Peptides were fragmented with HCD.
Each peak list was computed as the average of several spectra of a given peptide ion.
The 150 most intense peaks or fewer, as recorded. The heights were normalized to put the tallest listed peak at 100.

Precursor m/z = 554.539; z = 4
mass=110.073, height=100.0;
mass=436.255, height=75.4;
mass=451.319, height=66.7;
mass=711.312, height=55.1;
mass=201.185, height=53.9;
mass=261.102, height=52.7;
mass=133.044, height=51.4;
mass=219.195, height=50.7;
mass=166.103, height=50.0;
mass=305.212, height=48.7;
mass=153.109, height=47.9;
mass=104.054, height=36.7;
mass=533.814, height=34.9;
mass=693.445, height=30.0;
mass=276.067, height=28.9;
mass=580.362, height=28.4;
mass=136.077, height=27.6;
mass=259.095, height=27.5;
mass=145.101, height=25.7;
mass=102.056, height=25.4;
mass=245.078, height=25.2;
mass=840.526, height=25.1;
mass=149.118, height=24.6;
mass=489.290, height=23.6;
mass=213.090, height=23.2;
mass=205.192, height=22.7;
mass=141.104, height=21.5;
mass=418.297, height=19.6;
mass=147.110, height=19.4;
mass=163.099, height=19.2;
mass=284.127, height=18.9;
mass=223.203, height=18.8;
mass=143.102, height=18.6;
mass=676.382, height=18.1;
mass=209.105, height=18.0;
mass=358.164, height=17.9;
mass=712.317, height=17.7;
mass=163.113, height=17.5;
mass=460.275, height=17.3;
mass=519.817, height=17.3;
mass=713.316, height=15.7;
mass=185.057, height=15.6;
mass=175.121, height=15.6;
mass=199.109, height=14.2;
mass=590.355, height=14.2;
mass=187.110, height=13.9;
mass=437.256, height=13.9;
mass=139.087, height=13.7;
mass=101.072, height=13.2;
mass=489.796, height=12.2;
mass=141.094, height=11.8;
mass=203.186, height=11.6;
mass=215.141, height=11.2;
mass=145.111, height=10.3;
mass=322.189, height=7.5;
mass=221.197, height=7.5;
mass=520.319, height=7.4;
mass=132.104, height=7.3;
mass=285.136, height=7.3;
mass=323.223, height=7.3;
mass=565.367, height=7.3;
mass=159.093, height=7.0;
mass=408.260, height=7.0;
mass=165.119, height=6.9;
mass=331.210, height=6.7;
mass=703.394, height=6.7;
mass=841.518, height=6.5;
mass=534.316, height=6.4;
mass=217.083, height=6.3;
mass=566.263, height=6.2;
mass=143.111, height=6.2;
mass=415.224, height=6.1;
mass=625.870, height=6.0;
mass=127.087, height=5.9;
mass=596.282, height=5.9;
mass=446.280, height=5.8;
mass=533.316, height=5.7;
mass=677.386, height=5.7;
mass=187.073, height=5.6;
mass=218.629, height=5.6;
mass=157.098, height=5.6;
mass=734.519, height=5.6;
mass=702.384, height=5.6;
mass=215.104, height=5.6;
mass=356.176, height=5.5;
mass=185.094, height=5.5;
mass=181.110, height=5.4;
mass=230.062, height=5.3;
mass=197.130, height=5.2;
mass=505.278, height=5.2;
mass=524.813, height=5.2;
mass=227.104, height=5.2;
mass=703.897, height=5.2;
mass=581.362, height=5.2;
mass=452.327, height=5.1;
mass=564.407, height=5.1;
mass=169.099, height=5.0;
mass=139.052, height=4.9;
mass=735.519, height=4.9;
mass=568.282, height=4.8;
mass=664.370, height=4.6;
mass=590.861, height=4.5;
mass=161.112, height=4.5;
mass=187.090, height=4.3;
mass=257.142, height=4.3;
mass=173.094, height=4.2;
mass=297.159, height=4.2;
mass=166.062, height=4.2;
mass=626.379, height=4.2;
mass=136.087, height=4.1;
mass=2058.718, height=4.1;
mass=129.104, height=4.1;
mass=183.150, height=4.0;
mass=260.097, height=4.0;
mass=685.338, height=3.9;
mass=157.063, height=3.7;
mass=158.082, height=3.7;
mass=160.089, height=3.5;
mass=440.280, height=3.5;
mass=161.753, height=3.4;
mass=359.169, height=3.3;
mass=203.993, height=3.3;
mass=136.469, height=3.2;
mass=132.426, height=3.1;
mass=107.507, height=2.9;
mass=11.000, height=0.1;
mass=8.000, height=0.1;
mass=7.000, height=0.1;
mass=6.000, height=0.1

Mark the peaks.
| m/z | ion |
|---|---|
| 451.319 | y1 |
| 580.362 | y2 |
| 693.445 | y3 |
| 840.526 | y4 |
| 489.290 | y5++ |
| 524.813 | y6++ |
| 703.394 | y9++ |
| 436.255 | b1 |
| 596.282 | b2 |
| 711.312 | b3 |
| 408.260 | a1 |
| 568.282 | a2 |
| 322.189 | int. LAH |
| 356.176 | int. AHF |
| 358.164 | int. DEL |
| 102.056 | imm(E) |
| 104.054 | imm(M) |
| 110.073 | imm(H) |
| 133.044 | imm(C(cam)) |
| 305.212 | whole tag |
| 359.169 | int. DEL isotope |
| 437.256 | b1 isotope |
| 452.327 | y1 isotope |
| 489.796 | y5++ isotope |
| 581.362 | y2 isotope |
| 703.897 | y9++ isotope |
| 712.317 | b3 isotope |
| 713.316 | b3 2nd isotope |
| 841.518 | y4 isotope |

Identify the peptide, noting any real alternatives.
[iTRAQ8plex]-MC[Carbamidomethyl]DVDELAHFIEK[iTRAQ8plex]
Conf.: secure

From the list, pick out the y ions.
y1, y2, y3, y4, y5, y6 and y9.

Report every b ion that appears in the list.
b1, b2 and b3.